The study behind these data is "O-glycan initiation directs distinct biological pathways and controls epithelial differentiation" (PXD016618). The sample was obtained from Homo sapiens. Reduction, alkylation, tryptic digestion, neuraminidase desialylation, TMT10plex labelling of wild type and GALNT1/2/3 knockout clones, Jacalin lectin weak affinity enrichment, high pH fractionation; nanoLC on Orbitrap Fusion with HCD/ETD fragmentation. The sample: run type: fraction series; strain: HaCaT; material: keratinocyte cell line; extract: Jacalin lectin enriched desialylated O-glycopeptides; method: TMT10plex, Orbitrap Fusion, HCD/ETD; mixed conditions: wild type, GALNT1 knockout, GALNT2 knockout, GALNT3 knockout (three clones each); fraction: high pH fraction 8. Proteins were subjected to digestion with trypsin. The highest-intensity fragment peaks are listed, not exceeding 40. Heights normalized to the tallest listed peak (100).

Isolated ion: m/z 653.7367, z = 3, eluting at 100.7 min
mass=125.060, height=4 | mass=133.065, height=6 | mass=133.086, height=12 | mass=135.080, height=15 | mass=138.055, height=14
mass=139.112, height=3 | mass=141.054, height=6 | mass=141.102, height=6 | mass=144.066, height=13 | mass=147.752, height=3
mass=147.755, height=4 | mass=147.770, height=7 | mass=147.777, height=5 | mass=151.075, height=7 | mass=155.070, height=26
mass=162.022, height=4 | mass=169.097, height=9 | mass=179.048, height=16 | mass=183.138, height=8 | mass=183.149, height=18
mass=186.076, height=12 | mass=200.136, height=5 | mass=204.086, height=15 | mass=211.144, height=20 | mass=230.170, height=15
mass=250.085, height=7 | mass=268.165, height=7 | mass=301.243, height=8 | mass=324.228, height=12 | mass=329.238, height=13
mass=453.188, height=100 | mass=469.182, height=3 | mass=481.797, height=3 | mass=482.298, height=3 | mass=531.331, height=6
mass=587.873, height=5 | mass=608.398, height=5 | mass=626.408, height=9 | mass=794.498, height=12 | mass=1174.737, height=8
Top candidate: (tmt)-VPVTPAPAVIPILVIAC(cam)
Probability correct: 0.90
Modifications: a TMT 6/10/11-plex tag on the N-terminus and carbamidomethylation on C17
Calculated monoisotopic mass: 1958.1841 Da
Bond coverage: 6 of 16
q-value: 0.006
Source protein: Alpha-1,3-mannosyl-glycoprotein 2-beta-N-acetylglucosaminyltransferase (MGAT1, P26572)
Cleavage: one end was not made by the enzyme
Order taken from the database: P2-T4, P5-A6, P7-I10, P11-I15
Peaks accounted for: 179.05 y1, 230.17 intact tag, 250.09 y2, 301.24 a1, 329.24 b1, 608.40 b4-H2O, 626.41 b4, 794.50 b6, 1174.74 b10